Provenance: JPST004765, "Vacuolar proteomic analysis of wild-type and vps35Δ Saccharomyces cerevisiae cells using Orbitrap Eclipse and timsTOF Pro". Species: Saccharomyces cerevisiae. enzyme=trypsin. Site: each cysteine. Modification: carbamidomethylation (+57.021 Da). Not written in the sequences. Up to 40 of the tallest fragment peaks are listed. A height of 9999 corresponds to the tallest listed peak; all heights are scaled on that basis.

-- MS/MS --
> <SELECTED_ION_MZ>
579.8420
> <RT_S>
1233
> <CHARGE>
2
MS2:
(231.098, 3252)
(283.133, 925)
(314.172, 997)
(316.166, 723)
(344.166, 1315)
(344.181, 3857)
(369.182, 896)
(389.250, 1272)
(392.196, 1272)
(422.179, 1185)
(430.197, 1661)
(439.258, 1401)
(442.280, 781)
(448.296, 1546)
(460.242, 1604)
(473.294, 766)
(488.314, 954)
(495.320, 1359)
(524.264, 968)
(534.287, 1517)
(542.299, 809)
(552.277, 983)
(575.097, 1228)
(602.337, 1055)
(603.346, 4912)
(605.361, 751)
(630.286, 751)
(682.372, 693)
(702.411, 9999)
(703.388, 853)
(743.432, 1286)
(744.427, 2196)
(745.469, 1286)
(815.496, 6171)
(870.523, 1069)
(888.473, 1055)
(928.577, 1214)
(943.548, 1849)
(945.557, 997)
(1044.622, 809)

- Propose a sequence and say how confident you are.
  TELLVDVITR, probability 99%

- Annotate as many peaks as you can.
  231.098 b2
314.172 internal VDV
344.181 b3
389.250 y3
439.258 b4-18
488.314 y4
603.346 y5
702.411 y6
815.496 y7
928.577 y8

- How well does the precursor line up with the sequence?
  The theoretical m/z is 579.8401, which gives an error of +3.3 ppm.